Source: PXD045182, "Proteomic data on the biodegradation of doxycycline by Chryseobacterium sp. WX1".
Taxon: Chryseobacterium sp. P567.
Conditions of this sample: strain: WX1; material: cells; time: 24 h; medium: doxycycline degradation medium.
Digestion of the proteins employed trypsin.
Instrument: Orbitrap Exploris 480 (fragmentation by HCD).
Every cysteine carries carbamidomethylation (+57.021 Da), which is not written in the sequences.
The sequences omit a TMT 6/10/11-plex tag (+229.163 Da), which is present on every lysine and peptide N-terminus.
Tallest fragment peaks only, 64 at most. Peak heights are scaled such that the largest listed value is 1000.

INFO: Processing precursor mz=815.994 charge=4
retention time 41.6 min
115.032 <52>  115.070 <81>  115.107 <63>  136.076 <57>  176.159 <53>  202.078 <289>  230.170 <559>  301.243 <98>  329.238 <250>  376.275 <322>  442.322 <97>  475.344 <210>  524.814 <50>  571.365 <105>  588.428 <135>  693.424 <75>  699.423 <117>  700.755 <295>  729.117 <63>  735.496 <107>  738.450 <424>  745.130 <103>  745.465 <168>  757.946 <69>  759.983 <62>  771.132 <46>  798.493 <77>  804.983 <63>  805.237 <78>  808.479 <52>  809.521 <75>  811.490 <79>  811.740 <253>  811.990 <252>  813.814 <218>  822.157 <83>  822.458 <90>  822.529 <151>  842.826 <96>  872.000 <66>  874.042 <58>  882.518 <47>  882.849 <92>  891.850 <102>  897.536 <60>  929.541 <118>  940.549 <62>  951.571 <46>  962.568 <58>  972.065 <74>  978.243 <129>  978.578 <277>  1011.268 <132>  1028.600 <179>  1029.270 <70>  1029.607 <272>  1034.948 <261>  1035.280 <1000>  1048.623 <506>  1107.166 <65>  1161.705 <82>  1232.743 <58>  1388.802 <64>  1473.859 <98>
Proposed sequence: VLEQVTEKEEVKLPESFLVK
Match probability: 99%
Close rivals: none in contention
Matched intensity: 65%
Backbone bonds with an ion: 18 of 19
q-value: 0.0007
Protein match: Trigger factor (EU348_05580, A0A411DK03)
Position in protein: 300-319
Precursor neutral mass: 3259.947 Da
Order not shown by the fragments: T6-E7
Fragment annotation:
| m/z | ion |
|---|---|
| 376.28 | y(1) |
| 475.34 | y(2) |
| 588.43 | y(3) |
| 735.50 | y(4) |
| 822.53 | y(5) |
| 951.57 | y(6) |
| 1048.62 | y(7) |
| 524.81 | y(7)(2+) |
| 1161.71 | y(8) |
| 759.98 | y(9)(2+) |
| 809.52 | y(10)(2+) |
| 874.04 | y(11)(2+) |
| 745.13 | y(13)(3+) |
| 897.54 | y(17)(3+) |
| 940.55 | y(18)(3+) |
| 978.24 | y(19)(3+) |
| 329.24 | b(1) |
| 442.32 | b(2) |
| 571.37 | b(3) |
| 699.42 | b(4) |
| 798.49 | b(5) |
| 693.42 | b(8)(2+) |
| 757.95 | b(9)(2+) |
| 822.46 | b(10)(2+) |
| 872.00 | b(11)(2+) |
| 700.76 | b(12)(3+) |
| 1107.17 | b(13)(2+) |
| 738.45 | b(13)(3+) |
| 813.81 | b(15)(3+) |
| 842.83 | b(16)(3+) |
| 891.85 | b(17)(3+) |
| 929.54 | b(18)(3+) |
| 962.57 | b(19)(3+) |
| 882.52 | b(6)-NH3 |
| 301.24 | a(1) |
| 811.49 | p-H2O(4+) |
| 811.74 | p-NH3(4+) |
| 230.17 | whole tag |
| 745.47 | y(13)(3+)+i |
| 811.99 | p-NH3(4+)+i |
| 978.58 | y(19)(3+)+i |